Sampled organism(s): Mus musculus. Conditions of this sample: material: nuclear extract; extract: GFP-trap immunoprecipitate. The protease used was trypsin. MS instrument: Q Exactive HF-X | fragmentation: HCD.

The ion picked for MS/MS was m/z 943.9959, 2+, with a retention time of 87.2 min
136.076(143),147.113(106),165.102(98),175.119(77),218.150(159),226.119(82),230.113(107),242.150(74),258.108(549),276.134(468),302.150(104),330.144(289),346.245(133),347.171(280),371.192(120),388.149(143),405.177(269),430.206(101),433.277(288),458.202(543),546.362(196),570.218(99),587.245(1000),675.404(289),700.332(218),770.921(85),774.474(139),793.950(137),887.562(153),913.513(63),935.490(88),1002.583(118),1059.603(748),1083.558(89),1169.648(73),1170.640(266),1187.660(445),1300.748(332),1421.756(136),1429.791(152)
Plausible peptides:
1. [Gln->pyro-Glu]-QAFQELQGDLVELSKAK - 99%
Modifications: cyclisation to pyroglutamate on the N-terminus | Elemental formula: C84H135N21O28 | Monoisotopic mass: 1885.9785 Da | Error: -0.7 ppm | Intensity explained: 89% | Organism: Mus musculus | Order not shown by the fragments: Q1-F3
Fragment assignments:
- 587.245: b5
- 1059.603: y10
- 258.108: internal-QE
- 458.202: b4
- 276.134: internal-FQ
- 1187.660: y11
- 1300.748: y12
- 330.144: b3
- 675.404: y6
- 433.277: y4
- 347.171: internal-AFQ
- 405.177: internal-FQE
- 1170.640: y11-NH3
- 700.332: b6
- 546.362: y5
- 218.150: y2
- 887.562: y8
- 1429.791: y13
- 774.474: y7
- 346.245: y3
- 371.192: internal-QEL
- 1002.583: y9
- 230.113: internal-QE-CO
- 147.113: y1
- 302.150: a3
- 430.206: a4
- 570.218: b5-NH3
- 935.490: p-NH3(2+)
- 770.921: y14-NH3(2+)
- 242.150: internal-LQ
- 1169.648: y11-H2O